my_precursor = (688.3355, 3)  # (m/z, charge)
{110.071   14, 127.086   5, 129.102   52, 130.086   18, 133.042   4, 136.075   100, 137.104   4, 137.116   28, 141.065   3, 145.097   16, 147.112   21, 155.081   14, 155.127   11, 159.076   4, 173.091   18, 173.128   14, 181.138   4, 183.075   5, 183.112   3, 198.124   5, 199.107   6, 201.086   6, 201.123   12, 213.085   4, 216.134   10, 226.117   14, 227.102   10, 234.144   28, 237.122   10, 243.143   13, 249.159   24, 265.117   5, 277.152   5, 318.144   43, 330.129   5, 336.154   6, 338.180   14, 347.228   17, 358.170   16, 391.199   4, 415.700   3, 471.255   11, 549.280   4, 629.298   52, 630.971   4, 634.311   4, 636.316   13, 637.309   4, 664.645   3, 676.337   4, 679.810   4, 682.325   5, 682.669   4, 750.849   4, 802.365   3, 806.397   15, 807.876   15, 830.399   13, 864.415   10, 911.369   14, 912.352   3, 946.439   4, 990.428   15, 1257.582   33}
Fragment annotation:
| m/z | ion |
|---|---|
| 110.071 | imm H |
| 129.102 | y1-H2O |
| 130.086 | y1-NH3 |
| 133.042 | imm C(cam) |
| 136.075 | imm Y |
| 145.097 | a2 |
| 147.112 | y1 |
| 155.081 | b2-H2O |
| 173.091 | b2 |
| 173.128 | int(IS-CO) |
| 183.112 | int(IS-H2O) |
| 201.123 | int(IS) |
| 213.085 | int(DP) |
| 216.134 | y2-H2O |
| 234.144 | y2 |
| 237.122 | int(TY-CO) |
| 243.143 | int(NK) |
| 249.159 | int(YI-CO) |
| 265.117 | int(TY) |
| 277.152 | int(YI) |
| 318.144 | b3-H2O |
| 336.154 | b3 |
| 347.228 | y3 |
| 358.170 | int(NKD) |
| 415.700 | y8^2 |
| 471.255 | int(INKD) |
| 549.280 | y5 |
| 629.298 | y12^2 |
| 630.971 | y17^3 |
| 636.316 | y6 |
| 682.325 | precursor-H2O^3 |
| 750.849 | y14^2 |
| 806.397 | b7 |
| 807.876 | y15^2 |
| 830.399 | y8 |
| 864.415 | y16^2 |
| 990.428 | y9 |
| 1257.582 | y12 |
Match: ATYINKDPGLC(+57.02)GHSSDISK
Probability correct: 99%
Competing matches: none close
Formula: C87H139N25O31S | Bonds covered: 12 of 18 | Organism: Homo sapiens | Observed mass: 2061.985 Da | Order taken from the database: A1-T2, K6-D7, P8-L10, G12-H13, S15-D16

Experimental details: This one is from Homo sapiens. Experimental condition: material: primary proximal tubular epithelial cells; method: SILAC spike-in (heavy reference), Q Exactive. Fragmentation method: HCD.